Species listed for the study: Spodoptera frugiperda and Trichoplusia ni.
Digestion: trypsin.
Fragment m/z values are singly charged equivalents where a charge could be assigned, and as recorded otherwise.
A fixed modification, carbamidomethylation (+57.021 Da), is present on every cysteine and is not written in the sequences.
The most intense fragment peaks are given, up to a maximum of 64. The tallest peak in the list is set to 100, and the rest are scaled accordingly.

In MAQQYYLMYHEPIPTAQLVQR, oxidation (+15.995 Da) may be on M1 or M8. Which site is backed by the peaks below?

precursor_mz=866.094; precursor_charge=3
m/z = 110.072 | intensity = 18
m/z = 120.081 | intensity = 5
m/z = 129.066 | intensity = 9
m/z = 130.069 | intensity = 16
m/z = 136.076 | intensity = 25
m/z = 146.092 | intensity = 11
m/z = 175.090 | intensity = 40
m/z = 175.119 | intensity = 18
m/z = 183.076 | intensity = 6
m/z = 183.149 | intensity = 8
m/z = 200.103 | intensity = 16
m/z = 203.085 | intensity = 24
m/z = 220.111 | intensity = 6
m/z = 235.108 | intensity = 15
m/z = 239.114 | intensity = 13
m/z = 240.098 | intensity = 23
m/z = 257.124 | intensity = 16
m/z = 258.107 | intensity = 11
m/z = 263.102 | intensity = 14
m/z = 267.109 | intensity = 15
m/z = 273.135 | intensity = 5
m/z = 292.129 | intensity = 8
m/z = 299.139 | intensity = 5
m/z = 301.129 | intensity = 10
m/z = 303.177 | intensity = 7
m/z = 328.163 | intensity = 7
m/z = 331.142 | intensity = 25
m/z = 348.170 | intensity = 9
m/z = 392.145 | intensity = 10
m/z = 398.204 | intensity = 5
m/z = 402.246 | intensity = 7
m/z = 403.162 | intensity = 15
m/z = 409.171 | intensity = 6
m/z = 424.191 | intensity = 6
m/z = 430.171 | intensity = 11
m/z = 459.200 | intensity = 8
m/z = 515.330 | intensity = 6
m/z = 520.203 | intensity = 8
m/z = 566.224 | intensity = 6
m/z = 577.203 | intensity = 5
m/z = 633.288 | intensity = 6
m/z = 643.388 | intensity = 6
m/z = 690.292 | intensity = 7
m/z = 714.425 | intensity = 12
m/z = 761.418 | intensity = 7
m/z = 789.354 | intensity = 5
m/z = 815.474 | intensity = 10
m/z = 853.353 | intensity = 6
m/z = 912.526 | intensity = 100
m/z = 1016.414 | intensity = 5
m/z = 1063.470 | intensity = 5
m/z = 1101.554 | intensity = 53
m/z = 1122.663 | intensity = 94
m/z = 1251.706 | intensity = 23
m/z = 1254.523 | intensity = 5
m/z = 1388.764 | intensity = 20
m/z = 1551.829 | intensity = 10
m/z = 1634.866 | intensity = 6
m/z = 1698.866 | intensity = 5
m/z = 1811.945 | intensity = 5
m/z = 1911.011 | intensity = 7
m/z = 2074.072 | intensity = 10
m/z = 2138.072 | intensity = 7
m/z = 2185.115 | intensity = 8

Supporting ion data: b2 at 203.085, b3 at 331.142 and b4 at 459.200. Fit: M8, not M1. Localized to M8: MAQQYYLM[Oxidation]YHEPIPTAQLVQR.

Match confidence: confident, 99%
Peaks accounted for:
110.072	H immonium
136.076	Y immonium
175.090	a2
175.119	y1
200.103	int AQ
203.085	b2
239.114	int HE-CO
257.124	int QQ
267.109	int HE
273.135	int YH-CO
292.129	int QY
301.129	int YH
303.177	y2
328.163	int AQQ
331.142	b3
398.204	int PTAQ
402.246	y3
424.191	int YLM[Oxidation]
430.171	int YHE
459.200	b4
515.330	y4
643.388	y5
714.425	y6
815.474	y7
912.526	y8
1122.663	y10
1251.706	y11
1388.764	y12
1551.829	y13
1634.866	y14-CH4SO
1698.866	y14
1811.945	y15
1911.011	y16-CH4SO
2074.072	y17-CH4SO
2138.072	y17